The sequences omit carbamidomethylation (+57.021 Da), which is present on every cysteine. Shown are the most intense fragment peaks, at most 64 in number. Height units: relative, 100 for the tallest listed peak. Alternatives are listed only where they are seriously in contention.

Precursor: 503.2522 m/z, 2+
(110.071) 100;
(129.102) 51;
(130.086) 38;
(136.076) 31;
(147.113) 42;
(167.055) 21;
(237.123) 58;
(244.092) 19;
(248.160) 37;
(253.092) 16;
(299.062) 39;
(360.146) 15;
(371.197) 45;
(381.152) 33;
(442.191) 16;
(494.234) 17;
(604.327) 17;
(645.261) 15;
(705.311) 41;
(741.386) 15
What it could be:
* TYHDGAITK, probability 99%
Modifications: none
Mass error: -2.8 ppm
Intensity explained: 78%
Bond coverage: 5 of 8
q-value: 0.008
Taxon: Rattus norvegicus
Measured neutral mass: 1004.490 Da
Order not shown by the fragments: T1-Y2, D4-A6
Ions assigned:
(110.071) 100 = imm H;
(129.102) 51 = y1-H2O;
(130.086) 38 = y1-NH3;
(136.076) 31 = imm Y;
(147.113) 42 = y1;
(167.055) 21 = unknown;
(237.123) 58 = a2;
(244.092) 19 = internal DGA;
(248.160) 37 = y2;
(253.092) 16 = internal HD;
(299.062) 39 = unknown;
(360.146) 15 = unknown;
(371.197) 45 = y7(2+);
(381.152) 33 = internal HDGA;
(442.191) 16 = unknown;
(494.234) 17 = unknown;
(604.327) 17 = y6;
(645.261) 15 = b6;
(705.311) 41 = unknown;
(741.386) 15 = y7

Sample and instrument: Sample: Rattus norvegicus. enzyme=trypsin.